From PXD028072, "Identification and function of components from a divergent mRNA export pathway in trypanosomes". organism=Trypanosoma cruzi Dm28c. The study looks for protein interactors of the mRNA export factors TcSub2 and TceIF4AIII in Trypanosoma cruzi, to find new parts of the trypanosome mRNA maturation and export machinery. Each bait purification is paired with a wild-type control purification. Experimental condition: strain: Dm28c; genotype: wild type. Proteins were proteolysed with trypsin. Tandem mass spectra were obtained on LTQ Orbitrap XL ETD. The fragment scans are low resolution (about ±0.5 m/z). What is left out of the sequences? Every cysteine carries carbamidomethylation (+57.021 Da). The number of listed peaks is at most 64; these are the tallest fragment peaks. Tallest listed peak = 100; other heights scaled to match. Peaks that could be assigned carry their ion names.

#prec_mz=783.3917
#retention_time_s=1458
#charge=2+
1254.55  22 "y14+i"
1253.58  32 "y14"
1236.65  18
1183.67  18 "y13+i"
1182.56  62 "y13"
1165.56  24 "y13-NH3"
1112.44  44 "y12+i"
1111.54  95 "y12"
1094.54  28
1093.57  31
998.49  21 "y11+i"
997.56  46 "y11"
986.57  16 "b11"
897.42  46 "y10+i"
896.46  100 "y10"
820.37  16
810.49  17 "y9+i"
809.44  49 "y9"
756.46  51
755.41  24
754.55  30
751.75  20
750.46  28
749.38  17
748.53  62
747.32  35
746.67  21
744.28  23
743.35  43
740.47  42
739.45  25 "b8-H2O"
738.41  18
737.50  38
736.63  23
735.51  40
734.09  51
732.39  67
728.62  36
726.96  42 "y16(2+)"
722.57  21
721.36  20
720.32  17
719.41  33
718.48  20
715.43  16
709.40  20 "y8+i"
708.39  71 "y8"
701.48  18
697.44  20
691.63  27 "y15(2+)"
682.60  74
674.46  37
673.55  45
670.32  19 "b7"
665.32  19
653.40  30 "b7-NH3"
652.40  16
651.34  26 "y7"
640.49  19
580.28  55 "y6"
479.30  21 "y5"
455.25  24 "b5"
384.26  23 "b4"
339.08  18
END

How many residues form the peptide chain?
Peptide length = 17 residues.

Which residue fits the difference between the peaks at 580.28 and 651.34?
Delta = 71.06; match: alanine (A) (residue mass 71.04).

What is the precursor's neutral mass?
(m/z − 1.00728) × 2 = 1564.769 Da.

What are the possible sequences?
{"LAQAANTSTGATSSGTK": "99%"}

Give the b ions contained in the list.
b4, b5, b7 and b11.

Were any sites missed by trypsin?
No, none.

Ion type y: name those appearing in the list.
y5, y6, y7, y8, y9, y10, y11, y12, y13, y14, y15 and y16.